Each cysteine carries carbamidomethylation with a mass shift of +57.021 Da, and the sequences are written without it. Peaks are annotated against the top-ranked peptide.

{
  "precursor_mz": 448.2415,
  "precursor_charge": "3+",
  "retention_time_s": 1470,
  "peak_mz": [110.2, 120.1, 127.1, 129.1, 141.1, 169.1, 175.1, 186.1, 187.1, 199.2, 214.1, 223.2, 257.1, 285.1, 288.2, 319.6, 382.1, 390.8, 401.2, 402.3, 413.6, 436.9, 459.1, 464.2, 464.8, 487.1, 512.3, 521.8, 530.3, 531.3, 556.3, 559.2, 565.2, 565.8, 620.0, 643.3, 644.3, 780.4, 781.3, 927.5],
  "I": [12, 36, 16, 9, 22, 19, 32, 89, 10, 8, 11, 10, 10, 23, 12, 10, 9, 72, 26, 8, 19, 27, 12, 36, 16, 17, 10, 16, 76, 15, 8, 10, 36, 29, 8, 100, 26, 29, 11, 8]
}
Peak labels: 175.1 [y1], 288.2 [y2], 401.2 [y3], 530.3 [y4], 643.3 [y5], 780.4 [y6], 390.8 [y6 2+], 927.5 [y7], 464.2 [y7 2+], 521.8 [y8 2+], 565.2 [y9 2+], 214.1 [b2], 512.3 [y4-H2O], 556.3 [y9-H2O 2+], 186.1 [a2], 120.1 [immonium F], 402.3 [y3 M+1], 531.3 [y4 M+1], 644.3 [y5 M+1], 781.3 [y6 M+1]
Suggested sequence: NVSDFHIELLR
Confidence: confident
Elemental formula: C60H95N17O18 | Intensity explained: 69% | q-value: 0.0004 | Source protein: Mediator of RNA polymerase II transcription subunit 17 (MED17, Q9VEC1) | Species: Drosophila melanogaster | Precursor neutral mass: 1341.703 Da | Order taken from the database: N1-V2

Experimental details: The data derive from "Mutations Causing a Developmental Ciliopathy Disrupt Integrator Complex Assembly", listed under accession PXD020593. Species in the dataset: Drosophila melanogaster and Homo sapiens. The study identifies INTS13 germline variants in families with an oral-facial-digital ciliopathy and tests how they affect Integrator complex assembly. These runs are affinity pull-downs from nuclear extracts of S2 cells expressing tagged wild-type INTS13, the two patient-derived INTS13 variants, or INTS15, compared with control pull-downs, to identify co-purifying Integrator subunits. Proteins were digested with trypsin. Recorded on Orbitrap Fusion. Fragment tolerance: 0.5 m/z.